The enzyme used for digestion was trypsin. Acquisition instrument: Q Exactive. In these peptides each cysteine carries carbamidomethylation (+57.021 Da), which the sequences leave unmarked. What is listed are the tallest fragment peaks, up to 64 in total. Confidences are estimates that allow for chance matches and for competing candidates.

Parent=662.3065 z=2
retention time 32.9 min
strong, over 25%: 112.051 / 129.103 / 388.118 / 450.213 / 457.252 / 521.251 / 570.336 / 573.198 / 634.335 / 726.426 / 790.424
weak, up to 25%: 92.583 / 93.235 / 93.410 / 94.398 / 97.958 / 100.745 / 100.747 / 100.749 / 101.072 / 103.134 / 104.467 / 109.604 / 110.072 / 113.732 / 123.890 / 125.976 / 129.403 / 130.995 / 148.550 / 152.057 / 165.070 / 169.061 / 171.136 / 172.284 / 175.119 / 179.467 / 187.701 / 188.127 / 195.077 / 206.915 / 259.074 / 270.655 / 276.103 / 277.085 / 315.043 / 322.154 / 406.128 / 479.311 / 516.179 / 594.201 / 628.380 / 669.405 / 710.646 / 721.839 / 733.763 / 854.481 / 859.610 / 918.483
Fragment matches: 175.119 (y1), 322.154 (y2), 450.213 (y3), 521.251 (y4), 634.335 (y5), 790.424 (y7), 918.483 (y8), 406.128 (b3), 457.252 (y4-CH4SO), 570.336 (y5-CH4SO), 669.405 (y6-CH4SO), 726.426 (y7-CH4SO), 854.481 (y8-CH4SO), 388.118 (b3-H2O), 516.179 (b4-H2O), 573.198 (b5-H2O), 101.072 (Imm-Q)
Candidate: EEM(+15.99)QGVLAQM(+15.99)R - 95%
Modified residues: oxidation on M3 and oxidation on M10
Molecular formula: C52H90N16O20S2
Monoisotopic mass: 1322.5959 Da
Precursor mass error: +1.9 ppm
Explained intensity: 53%
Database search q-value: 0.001
Order not fixed by the main ion series: E1-M3, G5-V6